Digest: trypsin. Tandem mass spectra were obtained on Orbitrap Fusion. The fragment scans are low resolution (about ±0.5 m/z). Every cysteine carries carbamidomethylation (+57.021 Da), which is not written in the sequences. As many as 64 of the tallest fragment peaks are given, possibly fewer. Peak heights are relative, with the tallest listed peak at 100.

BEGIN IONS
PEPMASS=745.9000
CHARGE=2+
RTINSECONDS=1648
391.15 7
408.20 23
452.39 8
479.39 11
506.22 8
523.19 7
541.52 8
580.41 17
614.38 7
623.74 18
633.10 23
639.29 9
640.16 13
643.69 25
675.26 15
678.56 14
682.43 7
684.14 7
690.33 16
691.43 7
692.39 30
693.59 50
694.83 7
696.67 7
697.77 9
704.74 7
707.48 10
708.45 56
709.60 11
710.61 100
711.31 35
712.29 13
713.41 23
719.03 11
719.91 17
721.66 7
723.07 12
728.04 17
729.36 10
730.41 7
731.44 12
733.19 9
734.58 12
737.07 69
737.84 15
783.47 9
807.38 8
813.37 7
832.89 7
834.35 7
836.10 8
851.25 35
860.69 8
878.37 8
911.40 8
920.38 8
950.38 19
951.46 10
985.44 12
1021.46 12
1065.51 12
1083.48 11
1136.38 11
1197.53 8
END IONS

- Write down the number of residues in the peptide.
  13 residues long.

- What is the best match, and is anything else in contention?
  LLQEEAVQTANFK 99%

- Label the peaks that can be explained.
  y3 408.20, y4 479.39, y5 580.41, y6 708.45, y7 807.38, y8 878.37, y10 1136.38, y11++ 633.10, b7 783.47, b8 911.40, b10 1083.48, b11 1197.53, y3-NH3 391.15, y8-H2O 860.69, b10-H2O 1065.51, parent-H2O++ 737.07, y6 iso1 709.60

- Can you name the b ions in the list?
  b7, b8, b10 and b11.

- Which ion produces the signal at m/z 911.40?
  mz=911.40; ion=b8; description=the first 8 residues (LLQEEAVQ), charge 1+

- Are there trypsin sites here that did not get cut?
  None.

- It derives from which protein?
  Nuclease SbcCD subunit C (PTZ04_09470, A0ABT5UNZ2), residues 732 to 744 (other genes whose proteins hold it: 1).